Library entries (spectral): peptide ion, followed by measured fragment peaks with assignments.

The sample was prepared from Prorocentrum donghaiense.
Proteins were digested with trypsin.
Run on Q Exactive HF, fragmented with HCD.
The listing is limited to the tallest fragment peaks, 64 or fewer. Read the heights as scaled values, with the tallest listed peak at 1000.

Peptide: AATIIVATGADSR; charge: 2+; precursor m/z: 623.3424
101.07/76,110.07/118,115.09/44 a2,120.08/102,129.10/265,130.09/100,136.08/184,143.08/69 b2,143.12/93,147.11/144
155.08/27,157.10/27,157.13/60,159.08/27,166.06/26,169.13/50,171.11/87,175.12/150 y1,181.11/55,185.09/53
185.13/50,185.16/101,187.14/145,192.08/93,197.13/52,199.11/45,203.14/45,209.10/967,211.14/24,212.10/52 int(ATG-H2O)
213.16/106,215.14/77,217.14/24,226.12/178 b3-H2O,230.11/79 int(ATG),240.13/26,242.08/44,242.15/48,244.13/141 b3,262.15/239 y2
272.17/51,283.14/26,304.18/28,311.21/67,322.19/1000,339.20/113 b4-H2O,357.21/63 b4,378.21/64,393.26/59,421.25/239
464.30/26,470.30/23 b5,492.29/151,505.23/59 y5,590.29/27,606.28/110 y6,620.33/79,643.33/50,677.32/163 y7,714.36/79
721.33/44,776.39/237 y8,792.37/61,889.47/177 y9
How sure: very strong